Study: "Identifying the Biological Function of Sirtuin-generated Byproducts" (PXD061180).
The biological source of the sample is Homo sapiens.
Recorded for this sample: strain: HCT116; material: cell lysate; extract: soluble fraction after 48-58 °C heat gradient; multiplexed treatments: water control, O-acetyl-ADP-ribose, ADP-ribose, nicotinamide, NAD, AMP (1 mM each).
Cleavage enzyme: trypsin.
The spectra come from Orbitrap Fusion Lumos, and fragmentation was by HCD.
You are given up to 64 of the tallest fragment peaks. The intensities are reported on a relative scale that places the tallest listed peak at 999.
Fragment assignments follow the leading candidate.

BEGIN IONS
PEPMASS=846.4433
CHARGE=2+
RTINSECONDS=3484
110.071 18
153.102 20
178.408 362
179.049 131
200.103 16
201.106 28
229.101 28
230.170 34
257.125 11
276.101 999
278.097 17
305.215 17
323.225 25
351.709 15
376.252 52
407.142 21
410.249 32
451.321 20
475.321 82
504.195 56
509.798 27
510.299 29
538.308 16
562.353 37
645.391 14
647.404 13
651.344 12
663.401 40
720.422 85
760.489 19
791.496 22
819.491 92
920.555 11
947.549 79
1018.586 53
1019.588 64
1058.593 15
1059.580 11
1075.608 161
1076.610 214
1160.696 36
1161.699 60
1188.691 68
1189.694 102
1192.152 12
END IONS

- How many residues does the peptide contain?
  It contains 14 residues.

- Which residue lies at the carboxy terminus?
  C (cysteine).

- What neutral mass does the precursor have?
  Applying (m/z − 1.00728) × 2 yields 1690.872 Da.

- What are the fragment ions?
  179.049: y1
200.103: internal-QA
201.106: internal-PM-CO
229.101: internal-PM
257.125: internal-QAG
276.101: y2
305.215: intact tag
376.252: b1
407.142: y3
475.321: b2
504.195: y4
562.353: b3
645.391: b4-H2O
663.401: b4
720.422: b5
791.496: a6
819.491: b6
947.549: b7
1018.586: b8
1019.588: b8 iso1
1075.608: b9
1076.610: b9 iso1
1160.696: a10
1188.691: b10

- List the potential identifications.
  [TMTpro]-AVSTGVQAGIPMPC[Carbamidomethyl] (firm)

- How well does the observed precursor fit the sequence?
  Calculated m/z 846.4426 implies an error of +0.8 ppm.

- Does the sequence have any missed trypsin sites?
  Zero.

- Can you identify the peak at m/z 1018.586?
  Peak m/z 1018.586 -> b8: the first 8 residues (AVSTGVQA), charge 1+.

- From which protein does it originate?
  6-phosphogluconate dehydrogenase, decarboxylating (PGD, P52209), residues 409 to 422.